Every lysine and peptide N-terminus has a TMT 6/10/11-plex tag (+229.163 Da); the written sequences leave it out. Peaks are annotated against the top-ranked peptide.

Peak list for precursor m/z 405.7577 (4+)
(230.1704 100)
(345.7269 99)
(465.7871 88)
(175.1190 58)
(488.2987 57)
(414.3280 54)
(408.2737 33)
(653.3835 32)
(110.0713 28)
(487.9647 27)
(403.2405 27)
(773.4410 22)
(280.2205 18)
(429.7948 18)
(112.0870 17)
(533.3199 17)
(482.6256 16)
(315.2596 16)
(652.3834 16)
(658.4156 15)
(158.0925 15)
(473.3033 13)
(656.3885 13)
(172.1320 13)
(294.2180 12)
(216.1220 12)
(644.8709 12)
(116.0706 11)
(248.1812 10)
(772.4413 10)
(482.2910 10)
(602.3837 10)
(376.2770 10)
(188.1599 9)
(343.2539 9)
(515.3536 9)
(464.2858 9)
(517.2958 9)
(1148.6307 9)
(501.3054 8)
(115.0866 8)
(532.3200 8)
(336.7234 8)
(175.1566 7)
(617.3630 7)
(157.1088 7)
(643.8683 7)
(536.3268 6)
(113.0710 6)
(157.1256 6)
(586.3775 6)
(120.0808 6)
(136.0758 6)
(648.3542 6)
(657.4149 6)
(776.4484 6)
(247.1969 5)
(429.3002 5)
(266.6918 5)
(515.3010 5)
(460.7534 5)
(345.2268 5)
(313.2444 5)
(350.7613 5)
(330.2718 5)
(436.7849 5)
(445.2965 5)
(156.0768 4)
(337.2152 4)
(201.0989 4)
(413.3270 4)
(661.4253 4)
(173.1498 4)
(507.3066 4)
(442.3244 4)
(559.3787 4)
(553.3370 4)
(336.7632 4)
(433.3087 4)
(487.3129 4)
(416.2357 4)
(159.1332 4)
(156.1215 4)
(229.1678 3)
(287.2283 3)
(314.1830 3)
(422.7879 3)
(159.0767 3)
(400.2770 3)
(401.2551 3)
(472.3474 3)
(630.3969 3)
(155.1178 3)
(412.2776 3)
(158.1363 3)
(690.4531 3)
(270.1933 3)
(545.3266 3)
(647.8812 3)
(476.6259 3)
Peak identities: imm. R-NH3 at 112.09 | y1-H2O at 157.11 | y1-NH3 at 158.09 | y1 at 175.12 | intact tag at 230.17 | y2^2 at 266.69 | b1^2 at 294.22 | y4-H2O^2 at 336.72 | y4-NH3^2 at 337.22 | y4^2 at 345.73 | b2^2 at 350.76 | p-H2O^4 at 401.26 | y5^2 at 403.24 | b3^2 at 408.27 | y6^2 at 460.75 | b4^2 at 465.79 | b5^2 at 501.31 | y2-NH3 at 515.35 | y7^2 at 517.30 | y3-NH3 at 602.38 | y4 at 690.45
Top candidate: KLDDASKR
Confidence in the match: secure
Lower-ranked matches: none
Modifications: only the fixed ones; Molecular formula: C62[13C]12H129N16[15N]3O20; Calculated mass: 1618.9975 Da; Mass error: +2.6 ppm; Backbone bonds with an ion: 7 of 7; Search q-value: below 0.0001; Protein: Protein transport protein Sec31A (SEC31A, O94979); Protein's organism: Homo sapiens; Precursor neutral mass: 1619.002 Da

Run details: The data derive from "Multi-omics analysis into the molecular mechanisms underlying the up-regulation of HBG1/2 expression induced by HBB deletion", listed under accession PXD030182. The sample was sourced from Homo sapiens. Sample details: strain: HUDEP2; material: cells; mixed conditions: wild type and HBB knockout. Proteolysis: trypsin. Acquisition: HCD on LTQ Orbitrap.